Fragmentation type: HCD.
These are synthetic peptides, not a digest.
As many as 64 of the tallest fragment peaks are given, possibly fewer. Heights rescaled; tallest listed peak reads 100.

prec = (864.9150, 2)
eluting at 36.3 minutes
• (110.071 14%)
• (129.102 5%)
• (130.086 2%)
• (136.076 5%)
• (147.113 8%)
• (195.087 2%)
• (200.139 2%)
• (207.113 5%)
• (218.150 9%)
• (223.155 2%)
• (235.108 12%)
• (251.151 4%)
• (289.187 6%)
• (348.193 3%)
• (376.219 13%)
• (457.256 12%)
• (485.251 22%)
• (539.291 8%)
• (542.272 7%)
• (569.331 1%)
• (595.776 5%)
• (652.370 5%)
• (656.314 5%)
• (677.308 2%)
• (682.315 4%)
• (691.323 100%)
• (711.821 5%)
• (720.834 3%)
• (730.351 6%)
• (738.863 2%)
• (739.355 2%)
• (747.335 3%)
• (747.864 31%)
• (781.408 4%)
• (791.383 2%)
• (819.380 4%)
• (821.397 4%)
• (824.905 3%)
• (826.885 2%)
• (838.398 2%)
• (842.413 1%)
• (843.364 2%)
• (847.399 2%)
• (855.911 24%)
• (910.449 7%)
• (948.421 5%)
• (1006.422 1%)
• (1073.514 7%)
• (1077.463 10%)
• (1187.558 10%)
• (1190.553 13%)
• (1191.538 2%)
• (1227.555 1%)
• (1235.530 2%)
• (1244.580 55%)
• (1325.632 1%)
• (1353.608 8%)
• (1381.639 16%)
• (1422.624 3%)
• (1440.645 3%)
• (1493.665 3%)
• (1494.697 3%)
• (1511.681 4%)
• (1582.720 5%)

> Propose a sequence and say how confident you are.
{"SFLHGNYEELYSAAK": "high"}

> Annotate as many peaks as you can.
110.07 [immonium H] | 129.10 [y1-18] | 130.09 [y1-17] | 136.08 [immonium Y] | 147.11 [y1] | 195.09 [internal-HG] | 200.14 [y2-18] | 207.11 [a2] | 218.15 [y2] | 223.16 [internal-LH-28] | 235.11 [b2] | 251.15 [internal-LH] | 289.19 [y3] | 348.19 [b3] | 376.22 [y4] | 457.26 [a4] | 485.25 [b4] | 542.27 [b5] | 595.78 [b10^2+] | 652.37 [y6] | 656.31 [b6] | 677.31 [b11^2+] | 682.32 [y12-18^2+] | 691.32 [y12^2+] | 711.82 [b12-18^2+] | 738.86 [y13-18^2+] | 739.36 [y13-17^2+] | 747.34 [b13-18^2+] | 747.86 [y13^2+] | 781.41 [y7] | 791.38 [a7] | 819.38 [b7] | 821.40 [y14^2+] | 855.91 [prec-18^2+] | 910.45 [y8] | 948.42 [b8] | 1073.51 [y9] | 1077.46 [b9] | 1187.56 [y10] | 1190.55 [b10] | 1227.56 [y11-17] | 1244.58 [y11] | 1353.61 [b11] | 1381.64 [y12] | 1422.62 [b12-18] | 1440.65 [b12] | 1493.67 [b13-18] | 1511.68 [b13] | 1582.72 [b14]

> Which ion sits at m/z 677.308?
What appears at m/z 677.308 is b11^2+, namely the first 11 residues (SFLHGNYEELY), charge 2+.

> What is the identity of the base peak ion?
m/z 691.323 = y12^2+; the last 12 residues (HGNYEELYSAAK), charge 2+.

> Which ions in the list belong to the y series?
y1, y2, y3, y4, y6, y7, y8, y9, y10, y11, y12, y13 and y14.